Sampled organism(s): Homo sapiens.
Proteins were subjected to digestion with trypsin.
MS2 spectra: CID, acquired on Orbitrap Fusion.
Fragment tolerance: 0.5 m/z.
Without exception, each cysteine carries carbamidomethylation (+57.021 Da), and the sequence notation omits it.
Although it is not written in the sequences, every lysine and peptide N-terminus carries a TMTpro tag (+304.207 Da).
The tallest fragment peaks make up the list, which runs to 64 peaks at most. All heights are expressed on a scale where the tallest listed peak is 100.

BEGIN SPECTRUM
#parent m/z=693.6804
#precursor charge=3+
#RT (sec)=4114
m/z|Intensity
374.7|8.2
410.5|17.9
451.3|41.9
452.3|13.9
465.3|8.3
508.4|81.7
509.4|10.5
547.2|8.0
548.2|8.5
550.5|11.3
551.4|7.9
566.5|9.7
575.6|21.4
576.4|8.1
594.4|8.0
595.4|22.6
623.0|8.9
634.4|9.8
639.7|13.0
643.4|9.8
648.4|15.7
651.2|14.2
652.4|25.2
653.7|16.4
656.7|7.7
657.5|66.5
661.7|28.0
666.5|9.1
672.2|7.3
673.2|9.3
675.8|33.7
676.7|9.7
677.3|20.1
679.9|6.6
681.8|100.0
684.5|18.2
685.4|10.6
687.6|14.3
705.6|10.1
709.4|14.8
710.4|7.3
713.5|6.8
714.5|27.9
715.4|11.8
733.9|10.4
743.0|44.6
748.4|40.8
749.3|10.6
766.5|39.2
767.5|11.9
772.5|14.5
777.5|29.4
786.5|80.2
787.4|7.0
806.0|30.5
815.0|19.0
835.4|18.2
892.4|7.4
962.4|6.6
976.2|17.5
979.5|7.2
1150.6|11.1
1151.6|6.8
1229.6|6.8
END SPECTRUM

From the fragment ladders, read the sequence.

Converting the precursor at m/z 693.6804 (3+) to neutral mass gives 2078.019 Da.

y ladder (C-terminus first), start = water + proton (19.018):
y1 451.3: +432.3 = K(+304.21)
y2 508.4: +57.1 = G
y3 595.4: +87.0 = S
y4 652.4: +57.0 = G
y5 709.4: +57.0 = G
y6 766.5: +57.1 = G
Delta (MH+ - last y): 1312.5 = an unassigned stretch

Take a proton (1.007) as the start and read the b series from the N-terminus:
b? 548.2: +547.2 = possibly D + Q, or E + N, or G + W, or R + S, after taking off the terminal +304.21 (order not shown)
b? 748.4: +200.2 = possibly A + E, or L/I + S, or T + V (order not shown)
b? 835.4: +87.0 = S
b? 892.4: +57.0 = G
b? 979.5: +87.1 = S
b? 1150.6: +171.1 = possibly G + N (order not shown)

Across the two ladders, b 1150.6 to the complement of y 766.5: 162.9 = Y

Together the steps give (547.2 Da)(200.2 Da)SGS(171.1 Da)YGGGSGK, with each open stretch written as its mass.

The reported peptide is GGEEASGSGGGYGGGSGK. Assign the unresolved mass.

- (tmtpro)-GGE: calculated 547.293, observed 547.2
- EA: calculated 200.080, observed 200.2
- GGG: calculated 171.064, observed 171.1
Peptide mass: 2078.016 Da (calculated).

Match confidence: 99%
Interpreted peaks: y(1) 451.3, y(1) isotope 452.3, y(7)++ 465.3, y(2) 508.4, y(2) isotope 509.4, b(10)++ 547.2, b(3) 548.2, y(11)++ 594.4, y(3) 595.4, y(12)++ 623.0, y(4)-H2O 634.4, b(12)-H2O++ 648.4, y(4) 652.4, b(12)++ 657.5, y(13)++ 666.5, prec-H2O+++ 687.6, b(14)-H2O++ 705.6, y(5) 709.4, y(5) isotope 710.4, b(14)++ 714.5, b(15)-H2O++ 733.9, b(15)++ 743.0, b(5) 748.4, b(5) isotope 749.3, y(6) 766.5, y(6) isotope 767.5, b(16)-H2O++ 777.5, b(16)++ 786.5, b(17)-H2O++ 806.0, b(17)++ 815.0, b(6) 835.4, b(7) 892.4, b(8) 979.5, b(11) 1150.6, b(11) isotope 1151.6